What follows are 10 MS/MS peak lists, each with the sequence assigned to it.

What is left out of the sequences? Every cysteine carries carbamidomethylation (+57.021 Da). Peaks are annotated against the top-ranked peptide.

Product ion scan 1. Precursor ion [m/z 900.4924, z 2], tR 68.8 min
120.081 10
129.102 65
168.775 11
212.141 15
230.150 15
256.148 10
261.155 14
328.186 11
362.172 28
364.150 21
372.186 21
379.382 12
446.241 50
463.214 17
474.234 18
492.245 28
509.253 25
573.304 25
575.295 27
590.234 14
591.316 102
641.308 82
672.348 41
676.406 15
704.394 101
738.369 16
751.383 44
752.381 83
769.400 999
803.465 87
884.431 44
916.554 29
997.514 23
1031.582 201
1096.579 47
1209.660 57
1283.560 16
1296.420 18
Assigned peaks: 261.16 (y2), 575.30 (y4), 672.35 (y5), 769.40 (y6), 884.43 (y7), 997.51 (y8), 1096.58 (y9), 1209.66 (y10), 230.15 (b2), 492.25 (b4), 591.32 (b5), 704.39 (b6), 803.47 (b7), 916.55 (b8), 1031.58 (b9), 129.10 (y1-H2O), 372.19 (y3-NH3), 752.38 (y6-NH3), 212.14 (b2-H2O), 474.23 (b4-H2O), 573.30 (b5-H2O), 676.41 (a6), 328.19 (DVI internal), 362.17 (FDV internal), 364.15 (TFD internal), 509.25 (PPWQ internal), 120.08 (Imm-F)
Best hit: KTFDVIVIDPPWQNK, secure

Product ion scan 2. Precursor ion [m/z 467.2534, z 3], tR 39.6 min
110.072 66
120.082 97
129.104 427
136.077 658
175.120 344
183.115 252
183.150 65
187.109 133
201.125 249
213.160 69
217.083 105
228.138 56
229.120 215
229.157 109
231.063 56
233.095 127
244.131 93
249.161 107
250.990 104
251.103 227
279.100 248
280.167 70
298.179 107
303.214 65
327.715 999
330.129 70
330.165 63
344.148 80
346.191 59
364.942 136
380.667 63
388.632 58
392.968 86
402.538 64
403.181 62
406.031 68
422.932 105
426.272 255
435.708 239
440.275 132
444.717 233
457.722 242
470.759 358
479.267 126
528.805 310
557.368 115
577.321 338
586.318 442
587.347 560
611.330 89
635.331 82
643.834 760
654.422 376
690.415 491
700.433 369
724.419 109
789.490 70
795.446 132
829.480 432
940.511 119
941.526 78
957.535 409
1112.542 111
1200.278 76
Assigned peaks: 175.12 (y1), 303.21 (y2), 440.28 (y3), 587.35 (y4), 700.43 (y5), 829.48 (y6), 957.54 (y7), 479.27 (y7++), 528.81 (y8++), 586.32 (y9++), 643.83 (y10++), 229.12 (b2), 344.15 (b3), 940.51 (y7-NH3), 470.76 (y7-NH3++), 201.13 (a2), 330.13 (DDV internal), 110.07 (Imm-H), 120.08 (Imm-F)
Best hit: LDDVQEIFHKR, secure

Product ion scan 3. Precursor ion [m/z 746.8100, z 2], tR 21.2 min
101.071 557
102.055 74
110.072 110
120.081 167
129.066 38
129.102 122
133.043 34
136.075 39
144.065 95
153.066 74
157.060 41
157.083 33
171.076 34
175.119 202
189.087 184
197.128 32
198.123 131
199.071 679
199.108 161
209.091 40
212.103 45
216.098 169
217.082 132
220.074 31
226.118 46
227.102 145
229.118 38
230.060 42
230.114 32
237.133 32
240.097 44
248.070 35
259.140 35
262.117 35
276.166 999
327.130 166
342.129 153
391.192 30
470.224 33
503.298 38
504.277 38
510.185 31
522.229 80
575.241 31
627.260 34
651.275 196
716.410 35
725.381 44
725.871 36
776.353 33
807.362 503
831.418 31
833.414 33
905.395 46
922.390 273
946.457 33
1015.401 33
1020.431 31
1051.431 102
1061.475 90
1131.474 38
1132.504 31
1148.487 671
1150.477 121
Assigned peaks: 175.12 (y1), 276.17 (y2), 391.19 (y3), 522.23 (y4), 651.28 (y5), 807.36 (y7), 922.39 (y8), 1051.43 (y9), 1148.49 (y10), 217.08 (b2), 259.14 (y2-NH3), 199.07 (b2-H2O), 327.13 (b3-H2O), 189.09 (a2), 198.12 (QP-CO internal), 199.11 (PE-CO internal), 209.09 (PE-H2O internal), 212.10 (TQ-H2O internal), 226.12 (QP internal), 227.10 (PE internal), 229.12 (VE internal), 230.11 (TQ internal), 342.13 (PED internal), 627.26 (PEDGVE internal), 101.07 (Imm-Q), 102.06 (Imm-E)
Best hit: DTQPEDGVEMDTR, probable

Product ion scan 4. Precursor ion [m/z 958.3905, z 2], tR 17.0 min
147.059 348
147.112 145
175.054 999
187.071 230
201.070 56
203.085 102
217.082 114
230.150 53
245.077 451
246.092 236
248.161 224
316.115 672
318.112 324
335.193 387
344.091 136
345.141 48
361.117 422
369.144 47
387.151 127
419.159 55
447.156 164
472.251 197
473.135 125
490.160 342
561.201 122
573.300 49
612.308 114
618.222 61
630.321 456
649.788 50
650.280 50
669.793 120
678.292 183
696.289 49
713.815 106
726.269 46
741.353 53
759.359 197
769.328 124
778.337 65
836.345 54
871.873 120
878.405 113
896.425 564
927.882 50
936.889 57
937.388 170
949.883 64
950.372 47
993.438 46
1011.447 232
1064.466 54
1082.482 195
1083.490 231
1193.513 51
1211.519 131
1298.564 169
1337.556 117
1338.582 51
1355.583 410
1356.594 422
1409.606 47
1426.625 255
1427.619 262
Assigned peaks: 147.11 (y1), 248.16 (y2), 335.19 (y3), 472.25 (y4), 573.30 (y5), 630.32 (y6), 759.36 (y7), 896.43 (y8), 1011.45 (y9), 1082.48 (y10), 1211.52 (y11), 1298.56 (y12), 649.79 (y12++), 1355.58 (y13), 678.29 (y13++), 1426.63 (y14), 713.82 (y14++), 778.34 (y15++), 175.05 (b1), 246.09 (b2), 361.12 (b3), 490.16 (b4), 561.20 (b5), 618.22 (b6), 230.15 (y2-H2O), 612.31 (y6-H2O), 741.35 (y7-H2O), 878.41 (y8-H2O), 993.44 (y9-H2O), 1064.47 (y10-H2O), 1193.51 (y11-H2O), 1337.56 (y13-H2O), 1409.61 (y14-NH3), 769.33 (y15-H2O++), 147.06 (a1), 949.88 (prec-NH3++), 187.07 (AD internal), 217.08 (SE internal), 245.08 (DE internal), 316.12 (ADE internal), 345.14 (EAGS internal), 387.15 (ADEA internal), 1083.49 (y10 isotope), 1356.59 (y13 isotope), 1427.62 (y14 isotope)
Best hit: [+43.0058]-MADEAGSEADHEGTHSTK, secure

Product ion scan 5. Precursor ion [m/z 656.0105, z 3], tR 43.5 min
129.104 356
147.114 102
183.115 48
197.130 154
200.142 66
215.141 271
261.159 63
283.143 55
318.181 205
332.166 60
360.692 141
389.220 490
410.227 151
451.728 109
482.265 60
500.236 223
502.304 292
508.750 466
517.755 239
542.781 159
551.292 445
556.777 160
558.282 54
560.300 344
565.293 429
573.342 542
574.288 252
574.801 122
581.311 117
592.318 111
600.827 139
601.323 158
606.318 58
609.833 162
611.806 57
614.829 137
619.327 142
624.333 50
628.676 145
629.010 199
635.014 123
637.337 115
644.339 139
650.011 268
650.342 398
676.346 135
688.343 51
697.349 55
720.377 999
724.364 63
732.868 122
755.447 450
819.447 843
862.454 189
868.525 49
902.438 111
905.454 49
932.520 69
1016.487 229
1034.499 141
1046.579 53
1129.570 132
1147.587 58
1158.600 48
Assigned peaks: 147.11 (y1), 261.16 (y2), 318.18 (y3), 389.22 (y4), 502.30 (y5), 573.34 (y6), 720.38 (y7), 360.69 (y7++), 819.45 (y8), 410.23 (y8++), 1046.58 (y10), 862.45 (y16++), 637.34 (b5), 1034.50 (b9), 517.76 (b9++), 1147.59 (b10), 697.35 (b12++), 732.87 (b13++), 129.10 (y1-H2O), 755.45 (y8-CH4SO), 1158.60 (y11-NH3), 482.27 (b4-H2O), 619.33 (b5-H2O), 676.35 (b6-H2O), 902.44 (b8-H2O), 451.73 (b8-H2O++), 1016.49 (b9-H2O), 508.75 (b9-H2O++), 1129.57 (b10-H2O), 565.29 (b10-H2O++), 614.83 (b11-H2O++), 688.34 (b12-H2O++), 215.14 (a2), 650.01 (prec-H2O+++), 650.34 (prec-NH3+++), 332.17 (M[+15.9949]AI internal)
Best hit: ELKEHGPENIVM[+15.9949]AIAGNK, secure

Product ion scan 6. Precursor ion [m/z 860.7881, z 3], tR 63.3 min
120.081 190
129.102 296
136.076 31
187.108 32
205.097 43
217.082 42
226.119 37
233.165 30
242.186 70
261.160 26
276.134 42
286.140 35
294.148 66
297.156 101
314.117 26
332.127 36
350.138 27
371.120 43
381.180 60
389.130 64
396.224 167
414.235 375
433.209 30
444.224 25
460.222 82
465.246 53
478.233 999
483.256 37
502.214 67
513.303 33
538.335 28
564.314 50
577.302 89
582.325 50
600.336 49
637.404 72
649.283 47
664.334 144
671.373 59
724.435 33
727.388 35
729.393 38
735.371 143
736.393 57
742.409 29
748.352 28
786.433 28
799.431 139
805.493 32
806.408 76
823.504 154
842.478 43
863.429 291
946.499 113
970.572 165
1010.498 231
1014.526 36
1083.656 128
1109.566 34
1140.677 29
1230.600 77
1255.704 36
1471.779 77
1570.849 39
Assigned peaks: 294.15 (y2), 381.18 (y3), 478.23 (y4), 577.30 (y5), 664.33 (y6), 735.37 (y7), 806.41 (y8), 863.43 (y9), 1010.50 (y10), 1109.57 (y11), 242.19 (b2), 538.34 (b6), 637.40 (b7), 724.44 (b8), 823.50 (b9), 970.57 (b10), 1083.66 (b11), 1140.68 (b12), 1255.70 (b13), 1471.78 (b15), 736.39 (b15++), 1570.85 (b16), 129.10 (y1-H2O), 414.24 (y4-CH4SO), 460.22 (y4-H2O), 513.30 (y5-CH4SO), 600.34 (y6-CH4SO), 671.37 (y7-CH4SO), 742.41 (y8-CH4SO), 799.43 (y9-CH4SO), 946.50 (y10-CH4SO), 261.16 (b6-NH3++), 805.49 (b9-H2O), 727.39 (b15-H2O++), 187.11 (VS internal), 205.10 (FG internal), 217.08 (DT internal), 226.12 (PAG internal), 276.13 (FGA internal), 286.14 (LGD internal), 297.16 (PAGA internal), 314.12 (PSM[+15.9949]-H2O internal), 332.13 (PSM[+15.9949] internal), 389.13 (GDTD internal), 396.22 (PAGAV internal), 433.21 (FLGD internal), 483.26 (PAGAVS internal), 120.08 (Imm-F)
Best hit: KIPAGAVSVFLGDTDVFGAASVPSM[+15.9949]K, secure

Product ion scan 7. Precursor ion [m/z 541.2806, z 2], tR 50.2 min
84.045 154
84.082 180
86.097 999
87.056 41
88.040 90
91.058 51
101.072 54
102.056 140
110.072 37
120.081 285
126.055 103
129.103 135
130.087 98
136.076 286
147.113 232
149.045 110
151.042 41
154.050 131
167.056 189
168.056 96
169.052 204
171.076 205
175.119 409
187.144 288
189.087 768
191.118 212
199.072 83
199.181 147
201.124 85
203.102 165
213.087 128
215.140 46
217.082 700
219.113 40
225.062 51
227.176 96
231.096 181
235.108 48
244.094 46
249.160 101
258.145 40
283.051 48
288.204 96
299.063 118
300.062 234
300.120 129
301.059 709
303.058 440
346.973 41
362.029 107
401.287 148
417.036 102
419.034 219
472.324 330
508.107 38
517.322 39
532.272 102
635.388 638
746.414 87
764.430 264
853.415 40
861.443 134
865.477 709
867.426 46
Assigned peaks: 175.12 (y1), 288.20 (y2), 401.29 (y3), 472.32 (y4), 635.39 (y5), 764.43 (y6), 865.48 (y7), 217.08 (b2), 746.41 (y6-H2O), 199.07 (b2-H2O), 300.12 (b3-H2O), 189.09 (a2), 532.27 (prec-H2O++), 199.18 (LL-CO internal), 203.10 (ET-CO internal), 213.09 (ET-H2O internal), 227.18 (LL internal), 231.10 (ET internal), 235.11 (YA internal), 84.05 (Imm-E-H2O), 86.10 (Imm-L/I), 102.06 (Imm-E), 136.08 (Imm-Y)
Best hit: SETEYALLR, secure

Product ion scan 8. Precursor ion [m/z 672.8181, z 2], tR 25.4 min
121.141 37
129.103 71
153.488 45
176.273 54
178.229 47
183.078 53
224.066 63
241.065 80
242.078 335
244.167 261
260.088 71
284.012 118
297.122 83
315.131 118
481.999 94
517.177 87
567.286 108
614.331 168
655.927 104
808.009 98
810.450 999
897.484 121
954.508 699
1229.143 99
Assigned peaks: 244.17 (y2), 614.33 (y5), 810.45 (y7), 897.48 (y8), 954.51 (y9), 260.09 (b3), 129.10 (y1-H2O), 242.08 (b3-H2O), 517.18 (b6-H2O)
Best hit: N[+0.9840]GSMGSPVNQQPK, secure

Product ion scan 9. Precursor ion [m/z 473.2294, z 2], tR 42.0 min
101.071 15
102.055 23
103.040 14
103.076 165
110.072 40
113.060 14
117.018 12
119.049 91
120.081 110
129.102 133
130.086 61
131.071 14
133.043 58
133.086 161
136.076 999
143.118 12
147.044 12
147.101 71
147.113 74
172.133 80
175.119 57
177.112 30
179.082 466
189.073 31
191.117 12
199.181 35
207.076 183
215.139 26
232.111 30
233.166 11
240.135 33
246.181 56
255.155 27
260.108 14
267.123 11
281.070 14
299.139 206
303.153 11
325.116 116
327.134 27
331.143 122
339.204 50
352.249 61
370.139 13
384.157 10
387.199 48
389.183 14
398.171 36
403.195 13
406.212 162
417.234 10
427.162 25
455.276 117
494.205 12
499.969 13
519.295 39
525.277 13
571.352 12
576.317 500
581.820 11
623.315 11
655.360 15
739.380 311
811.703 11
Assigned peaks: 147.11 (y1), 246.18 (y2), 406.21 (y3), 519.30 (y4), 576.32 (y5), 739.38 (y6), 207.08 (b1), 370.14 (b2), 427.16 (b3), 129.10 (y1-H2O), 130.09 (y1-NH3), 389.18 (y3-NH3), 179.08 (a1), 232.11 (CV-CO internal), 260.11 (CV internal), 331.14 (GIC internal), 494.21 (YGIC internal), 133.04 (Imm-C(cam)), 136.08 (Imm-Y)
Best hit: [+43.0058]-YYGICVK, secure

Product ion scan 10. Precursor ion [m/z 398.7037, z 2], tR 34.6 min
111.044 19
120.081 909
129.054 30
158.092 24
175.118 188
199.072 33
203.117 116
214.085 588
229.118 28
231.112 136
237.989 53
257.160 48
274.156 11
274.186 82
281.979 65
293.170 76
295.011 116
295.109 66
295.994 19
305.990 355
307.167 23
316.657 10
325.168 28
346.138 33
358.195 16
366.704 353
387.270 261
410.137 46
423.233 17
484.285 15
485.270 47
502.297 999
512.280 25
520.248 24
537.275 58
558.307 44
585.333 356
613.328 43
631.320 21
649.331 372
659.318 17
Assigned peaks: 175.12 (y1), 274.19 (y2), 387.27 (y3), 502.30 (y4), 649.33 (y5), 325.17 (y5++), 295.11 (b2), 410.14 (b3), 158.09 (y1-NH3), 257.16 (y2-NH3), 484.29 (y4-H2O), 485.27 (y4-NH3), 585.33 (y5-CH4SO), 631.32 (y5-H2O), 293.17 (y5-CH4SO++), 316.66 (y5-NH3++), 231.11 (b2-CH4SO), 346.14 (b3-CH4SO), 366.70 (prec-CH4SO++), 229.12 (DL internal), 120.08 (Imm-F)
Best hit: FM[+15.9949]DLVR, secure

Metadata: Sample species: Homo sapiens. Digest: trypsin. Fragmentation: HCD.